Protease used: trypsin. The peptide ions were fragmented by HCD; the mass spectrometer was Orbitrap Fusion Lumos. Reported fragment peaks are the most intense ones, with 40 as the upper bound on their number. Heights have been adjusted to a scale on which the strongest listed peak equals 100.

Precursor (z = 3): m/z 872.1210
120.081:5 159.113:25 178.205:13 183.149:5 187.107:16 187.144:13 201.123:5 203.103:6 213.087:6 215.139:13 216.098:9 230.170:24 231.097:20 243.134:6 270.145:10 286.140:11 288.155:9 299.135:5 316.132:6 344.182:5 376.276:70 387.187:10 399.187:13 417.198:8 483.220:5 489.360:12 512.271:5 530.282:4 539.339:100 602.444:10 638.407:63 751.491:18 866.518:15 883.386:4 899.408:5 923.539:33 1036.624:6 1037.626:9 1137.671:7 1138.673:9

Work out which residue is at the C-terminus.
Lysine, written K.

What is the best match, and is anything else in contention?
  SVTELNGDTITNTMTLGDIVYK(+229.16) (0.99)

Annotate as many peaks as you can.
376.276 -> y1; 539.339 -> y2; 638.407 -> y3; 751.491 -> y4; 866.518 -> y5; 923.539 -> y6; 1036.624 -> y7; 1137.671 -> y8; 187.107 -> b2; 288.155 -> b3; 417.198 -> b4; 530.282 -> b5; 270.145 -> b3-H2O; 399.187 -> b4-H2O; 512.271 -> b5-H2O; 899.408 -> b9-H2O; 159.113 -> a2; 187.144 -> int(TI-CO); 201.123 -> int(VT); 203.103 -> int(TE-CO); 213.087 -> int(TE-H2O); 215.139 -> int(TI); 216.098 -> int(TN); 231.097 -> int(TE); 243.134 -> int(EL); 286.140 -> int(LGD); 344.182 -> int(TEL); 387.187 -> int(GDTI); 230.170 -> intact tag; 1138.673 -> y8 iso1